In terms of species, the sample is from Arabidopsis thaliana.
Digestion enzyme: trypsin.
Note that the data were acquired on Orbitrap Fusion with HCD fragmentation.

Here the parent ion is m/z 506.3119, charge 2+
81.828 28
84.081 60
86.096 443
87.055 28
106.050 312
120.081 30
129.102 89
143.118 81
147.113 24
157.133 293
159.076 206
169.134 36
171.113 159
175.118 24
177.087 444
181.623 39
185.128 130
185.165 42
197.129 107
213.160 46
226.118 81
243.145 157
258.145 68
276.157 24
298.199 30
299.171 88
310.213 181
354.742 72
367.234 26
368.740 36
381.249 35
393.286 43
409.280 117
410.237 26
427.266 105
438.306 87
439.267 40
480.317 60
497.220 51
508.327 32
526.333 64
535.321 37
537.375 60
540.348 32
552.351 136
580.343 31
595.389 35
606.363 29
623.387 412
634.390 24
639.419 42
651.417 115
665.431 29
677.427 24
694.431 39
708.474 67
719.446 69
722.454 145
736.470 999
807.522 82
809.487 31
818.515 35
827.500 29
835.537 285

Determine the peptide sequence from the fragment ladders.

The 2+ precursor at m/z 506.3119 corresponds to a neutral mass of 1010.609 Da.

y ions in order from the C-terminus, measured from water plus a proton (19.018):
y1 106.050: +87.032 = S
y2 177.087: +71.037 = A
y3 276.157: +99.070 = V
y(n) 827.500: +551.343 = a gap of unknown composition
Last y -> MH+ (whole peptide): 184.12 = tentatively A + L/I, order unknown

The b-ion series, read from the N-terminus, with a start of 1.007 (one proton):
b2 185.128: +184.121 = tentatively A + L/I, order unknown
b3 299.171: +114.043 = N
b4 427.266: +128.095 = K
b6 623.387: +196.121 = tentatively P + V, order unknown
b7 736.470: +113.083 = L/I
b8 835.537: +99.067 = V
From the final b ion to the full peptide (MH+, water subtracted): 158.07 = tentatively A + S, or G + T, order unknown

From these steps alone: [gap 184.121]NK[gap 196.121]LVAS. Read L as L or I.

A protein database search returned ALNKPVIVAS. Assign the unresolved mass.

- AL: calculated 184.121, observed 184.121
- PV: calculated 196.121, observed 196.121
Its calculated mass is 1010.612 Da, and the precursor gives 1010.609.

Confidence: firm, 99%
Ion assignments: 736.470 (b7), 177.087 (y2), 86.096 (imm(L/I)), 623.387 (b6), 106.050 (y1), 157.133 (a2), 835.537 (b8), 159.076 (y2-H2O), 310.213 (int. PVI), 171.113 (int. VA), 243.145 (int. NK), 185.128 (b2), 409.280 (int. PVIV), 197.129 (int. PV), 427.266 (b4), 299.171 (b3), 438.306 (int. KPVI), 143.118 (int. VA-CO), 719.446 (b7-NH3), 258.145 (y3-H2O), 708.474 (a7), 480.317 (int. PVIVA), 84.081 (imm(K-NH3)), 213.160 (int. VI), 185.165 (int. VI-CO), 439.267 (int. NKPV), 169.134 (int. PV-CO), 368.740 (b7^2), 818.515 (b8-NH3), 595.389 (a6), 809.487 (y8-H2O), 827.500 (y8), 606.363 (b6-NH3), 87.055 (imm(N)), 410.237 (b4-NH3), 276.157 (y3)